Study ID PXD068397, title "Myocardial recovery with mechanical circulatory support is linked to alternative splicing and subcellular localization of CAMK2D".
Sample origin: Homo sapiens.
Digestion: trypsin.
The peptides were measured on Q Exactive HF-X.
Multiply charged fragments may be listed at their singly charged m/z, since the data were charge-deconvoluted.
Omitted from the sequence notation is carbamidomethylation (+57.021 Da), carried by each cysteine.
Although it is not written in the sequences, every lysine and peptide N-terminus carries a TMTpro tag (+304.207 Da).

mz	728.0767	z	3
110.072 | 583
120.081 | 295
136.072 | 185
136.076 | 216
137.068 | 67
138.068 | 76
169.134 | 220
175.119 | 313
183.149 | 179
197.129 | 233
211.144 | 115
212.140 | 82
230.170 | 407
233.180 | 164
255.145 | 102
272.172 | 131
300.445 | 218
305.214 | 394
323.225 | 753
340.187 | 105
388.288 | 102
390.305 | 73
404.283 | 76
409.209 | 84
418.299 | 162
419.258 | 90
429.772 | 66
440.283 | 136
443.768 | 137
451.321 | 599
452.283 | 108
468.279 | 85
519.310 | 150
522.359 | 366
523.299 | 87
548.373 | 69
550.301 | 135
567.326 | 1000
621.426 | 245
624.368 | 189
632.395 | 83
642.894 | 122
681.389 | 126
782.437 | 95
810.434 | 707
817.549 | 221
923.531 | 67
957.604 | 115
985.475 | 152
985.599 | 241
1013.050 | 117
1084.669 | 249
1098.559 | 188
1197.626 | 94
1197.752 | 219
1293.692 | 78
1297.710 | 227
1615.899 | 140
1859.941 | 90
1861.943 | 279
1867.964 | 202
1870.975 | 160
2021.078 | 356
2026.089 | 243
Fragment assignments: 136.076 = Imm-Y, 305.214 = whole tag, 340.187 = internal EPL, 440.283 = a(1), 451.321 = y(1), 468.279 = b(1), 522.359 = y(2), 621.426 = y(3), 624.368 = b(3), 681.389 = b(4), 782.437 = a(5), 810.434 = b(5), 817.549 = y(5)
Possible peptides:
1. YGVGEPLESEPVVAK	99%
PTMs: only the fixed ones
Molecular formula: C87[13C]14H162N18[15N]4O30
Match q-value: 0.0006
Protein: Titin (TTN, Q8WZ42)
Residues: 23644-23658
Taxon: Homo sapiens
Observed mass: 2181.208 Da